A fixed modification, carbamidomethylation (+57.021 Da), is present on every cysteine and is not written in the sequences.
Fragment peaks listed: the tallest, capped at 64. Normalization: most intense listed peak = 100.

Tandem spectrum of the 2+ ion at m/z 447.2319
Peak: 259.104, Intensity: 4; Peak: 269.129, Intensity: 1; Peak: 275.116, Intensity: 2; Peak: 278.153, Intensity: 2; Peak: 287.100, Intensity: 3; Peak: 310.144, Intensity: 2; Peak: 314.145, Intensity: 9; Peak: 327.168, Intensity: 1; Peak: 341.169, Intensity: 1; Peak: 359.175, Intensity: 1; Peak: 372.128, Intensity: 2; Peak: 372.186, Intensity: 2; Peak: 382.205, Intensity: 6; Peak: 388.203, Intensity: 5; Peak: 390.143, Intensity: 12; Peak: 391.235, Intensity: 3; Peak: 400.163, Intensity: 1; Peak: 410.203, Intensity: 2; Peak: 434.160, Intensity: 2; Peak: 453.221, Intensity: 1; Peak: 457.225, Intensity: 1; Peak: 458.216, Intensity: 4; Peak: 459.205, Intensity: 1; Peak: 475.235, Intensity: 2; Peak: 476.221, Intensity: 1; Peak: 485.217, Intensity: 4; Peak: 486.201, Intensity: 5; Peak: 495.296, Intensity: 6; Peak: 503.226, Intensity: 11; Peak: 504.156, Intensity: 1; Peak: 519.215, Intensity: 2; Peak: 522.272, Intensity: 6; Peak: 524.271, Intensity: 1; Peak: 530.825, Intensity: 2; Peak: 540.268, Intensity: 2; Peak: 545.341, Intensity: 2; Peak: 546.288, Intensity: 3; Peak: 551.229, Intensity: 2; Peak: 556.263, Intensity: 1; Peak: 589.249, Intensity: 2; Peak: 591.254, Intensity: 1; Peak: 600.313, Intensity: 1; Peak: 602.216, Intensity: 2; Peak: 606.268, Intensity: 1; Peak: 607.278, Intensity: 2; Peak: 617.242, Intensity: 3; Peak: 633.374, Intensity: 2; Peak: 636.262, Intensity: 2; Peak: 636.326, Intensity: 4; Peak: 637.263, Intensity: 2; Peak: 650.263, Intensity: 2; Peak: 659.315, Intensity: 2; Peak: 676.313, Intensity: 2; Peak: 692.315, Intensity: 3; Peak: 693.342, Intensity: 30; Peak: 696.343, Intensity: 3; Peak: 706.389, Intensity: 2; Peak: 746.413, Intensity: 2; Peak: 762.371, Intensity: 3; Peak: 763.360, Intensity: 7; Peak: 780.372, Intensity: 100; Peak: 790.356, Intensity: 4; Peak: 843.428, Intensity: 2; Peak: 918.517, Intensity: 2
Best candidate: LSGNMIMK
Reliability: secure
Mods: none | Matched intensity: 63% | From protein: Lipoprotein (SAMN05444388_10516, A0A1M7BZZ2) | Residues: 65-72 | Neutral mass: 892.449 Da | Residues the ladder does not order: M7-K8
Fragment annotation: {"int(SGN)": 259.104, "y2": 278.153, "int(NMI)": 359.175, "b4": 372.186, "int(SGNM)": 390.143, "y3": 391.235, "a5": 475.235, "b5-H2O": 485.217, "b5-NH3": 486.201, "b5": 503.226, "y4": 522.272, "y5": 636.326, "y6-NH3": 676.313, "y6": 693.342, "y7-H2O": 762.371, "y7": 780.372}

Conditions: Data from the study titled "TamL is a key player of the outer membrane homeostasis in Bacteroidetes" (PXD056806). Species of origin: Flavobacterium johnsoniae. Experimental condition: medium: CYE medium. Digestion enzyme: trypsin. Note that the instrument was timsTOF Pro.